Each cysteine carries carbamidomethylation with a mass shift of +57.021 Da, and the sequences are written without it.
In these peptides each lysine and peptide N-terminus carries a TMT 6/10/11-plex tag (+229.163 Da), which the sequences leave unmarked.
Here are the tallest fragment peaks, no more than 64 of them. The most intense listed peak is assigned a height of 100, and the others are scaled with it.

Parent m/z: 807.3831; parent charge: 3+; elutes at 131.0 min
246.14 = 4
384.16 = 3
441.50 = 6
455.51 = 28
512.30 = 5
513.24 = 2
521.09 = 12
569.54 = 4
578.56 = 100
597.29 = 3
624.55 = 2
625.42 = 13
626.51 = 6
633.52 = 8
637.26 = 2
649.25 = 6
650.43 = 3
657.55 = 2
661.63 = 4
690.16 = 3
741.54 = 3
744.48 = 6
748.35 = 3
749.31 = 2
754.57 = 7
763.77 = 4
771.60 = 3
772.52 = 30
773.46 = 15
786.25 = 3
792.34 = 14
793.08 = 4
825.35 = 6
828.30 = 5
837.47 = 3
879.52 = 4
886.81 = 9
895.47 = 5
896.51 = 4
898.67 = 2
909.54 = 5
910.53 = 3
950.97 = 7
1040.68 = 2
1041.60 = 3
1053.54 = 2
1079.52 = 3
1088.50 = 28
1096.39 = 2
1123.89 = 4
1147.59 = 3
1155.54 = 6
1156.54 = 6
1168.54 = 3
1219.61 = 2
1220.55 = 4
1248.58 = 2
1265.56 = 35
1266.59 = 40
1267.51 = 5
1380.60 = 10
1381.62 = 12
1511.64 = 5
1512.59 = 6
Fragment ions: 246.14 [y2 +AR]; 649.25 [y5 +QCD]; 748.35 [y6 +V]; 895.47 [y7 +F]; 1053.54 [y9 +GT]; 1168.54 [y10 +S(+27.99)]; 1265.56 [y11 +P]; 633.52 [y11(2+)]; 1380.60 [y12 +D]; 1511.64 [y13 +M]; 384.16 [b2 +GP]; 512.30 [b3 +Q]; 625.42 [b4 +L]; 772.52 [b5 +F]; 909.54 [b6 +H]; 455.51 [b6(2+)]; 1040.68 [b7 +M]; 1155.54 [b8 +D]; 578.56 [b8(2+)]; 886.81 [b14(2+)]; 1248.58 [y11-17]; 744.48 [a5]; 521.09 [y4 or b7(2+)]; 513.24 [b3 isotope]; 626.51 [b4 isotope]; 650.43 [y5 isotope]; 749.31 [y6 isotope]; 773.46 [b5 isotope]; 910.53 [b6 isotope]; 1512.59 [y13 isotope]
Call: GPQLFHMDPS(+27.99)GTFVQCDAR (0.80); or GPQLFHMDPSGT(+27.99)FVQCDAR (0.10)
The doubt is over which residue is modified.

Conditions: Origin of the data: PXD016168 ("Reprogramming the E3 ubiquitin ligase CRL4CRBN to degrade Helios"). The sample was obtained from Homo sapiens. Sample details: run type: fraction series; strain: Jurkat; material: cells; health: T-cell acute lymphoblastic leukemia cell line; time: 4 hours; tmt channels: vehicle (DMSO) x3, ALV1 1 µM, ALV2 1 µM; fraction: 7. The protease used was trypsin. Peptides were fragmented with CID and the spectra were recorded on Orbitrap Fusion Lumos. Fragment masses are of low resolution, good to about 0.5 m/z.